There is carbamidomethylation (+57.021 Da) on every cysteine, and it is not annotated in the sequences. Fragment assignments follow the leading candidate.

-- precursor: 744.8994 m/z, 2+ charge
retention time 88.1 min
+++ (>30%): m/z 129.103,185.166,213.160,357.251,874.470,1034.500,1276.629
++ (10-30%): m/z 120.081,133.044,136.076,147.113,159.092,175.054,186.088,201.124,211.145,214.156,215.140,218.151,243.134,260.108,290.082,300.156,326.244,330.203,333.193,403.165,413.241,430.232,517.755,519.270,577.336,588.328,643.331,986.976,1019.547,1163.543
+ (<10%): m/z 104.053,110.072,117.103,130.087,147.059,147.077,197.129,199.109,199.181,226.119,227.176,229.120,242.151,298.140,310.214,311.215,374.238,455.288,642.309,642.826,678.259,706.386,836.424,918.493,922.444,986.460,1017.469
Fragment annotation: 129.103 is y1-18 | 130.087 is y1-17 | 133.044 is C(cam) immonium | 136.076 is Y immonium | 147.113 is y1 | 185.166 is a2 | 199.181 is internal-IL-28 | 211.145 is internal-PL | 213.160 is b2 | 215.140 is internal-LE-28 | 227.176 is internal-IL | 243.134 is internal-LE | 290.082 is internal-EC | 298.140 is internal-PAE | 326.244 is b3 | 357.251 is y3 | 403.165 is internal-LEC | 455.288 is b4 | 517.755 is y9^2 | 577.336 is y5 | 706.386 is y6 | 874.470 is y8 | 1017.469 is y9-17 | 1034.500 is y9 | 1163.543 is y10 | 1276.629 is y11
Rank 1: VILECPAEGYPLK [near certain]
Modifications: only the fixed ones | Formula: C68H109N15O20S | Monoisotopic mass: 1487.7694 Da | Backbone bonds with an ion: 8 of 12 | Protein match: Ig-like domain-containing protein (NEMVEDRAFT_v1g215547, A7SPS5) | Residues: 623-635 | Species: Nematostella vectensis | Order taken from the database: V1-I2, P6-A7, G9-Y10, P11-L12

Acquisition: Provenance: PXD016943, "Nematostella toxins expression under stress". Organism of origin: Nematostella vectensis. Experimental condition: material: whole polyps (3 females pooled); strain: North Carolina population; treatment: control (20 °C, normal conditions). The peptides come from proteins digested with trypsin. Tandem mass spectra were obtained on Q Exactive by means of HCD fragmentation.